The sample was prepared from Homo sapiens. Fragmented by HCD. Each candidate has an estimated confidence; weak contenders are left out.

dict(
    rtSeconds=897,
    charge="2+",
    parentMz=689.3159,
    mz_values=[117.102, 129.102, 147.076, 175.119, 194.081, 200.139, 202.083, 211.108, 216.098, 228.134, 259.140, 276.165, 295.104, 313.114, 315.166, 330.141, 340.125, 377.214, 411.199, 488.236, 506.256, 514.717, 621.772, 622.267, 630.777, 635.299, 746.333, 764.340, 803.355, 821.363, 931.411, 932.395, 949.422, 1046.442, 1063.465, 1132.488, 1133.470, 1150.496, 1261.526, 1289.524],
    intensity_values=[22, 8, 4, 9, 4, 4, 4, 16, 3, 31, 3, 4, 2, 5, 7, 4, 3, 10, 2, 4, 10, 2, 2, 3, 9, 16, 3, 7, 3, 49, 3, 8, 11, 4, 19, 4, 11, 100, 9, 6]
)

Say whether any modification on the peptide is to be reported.
No reportable modification.

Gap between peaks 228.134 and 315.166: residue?
Observed difference: 87.032. Matching residue: serine (S). Residue mass: 87.032.

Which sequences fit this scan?
1. VQSNQGEEETTR [firm]

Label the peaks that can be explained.
175.119 y1, 200.139 a2, 202.083 internal SN, 211.108 b2-17, 216.098 internal QS, 228.134 b2, 259.140 y2-17, 276.165 y2, 315.166 b3, 330.141 internal QSN, 377.214 y3, 411.199 b4-18, 506.256 y4, 630.777 y11-18^2, 635.299 y5, 746.333 y6-18, 764.340 y6, 803.355 y7-18, 821.363 y7, 931.411 y8-18, 932.395 y8-17, 949.422 y8, 1046.442 y9-17, 1063.465 y9, 1132.488 y10-18, 1133.470 y10-17, 1150.496 y10, 1261.526 y11-17

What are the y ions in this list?
y1, y2, y3, y4, y5, y6, y7, y8, y9 and y10.

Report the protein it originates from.
Thioredoxin-like protein 1 (TXNL1, O43396), residues 248 to 259.

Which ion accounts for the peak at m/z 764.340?
Ion y6 is the peak at m/z 764.340: the last 6 residues (EEETTR), charge 1+.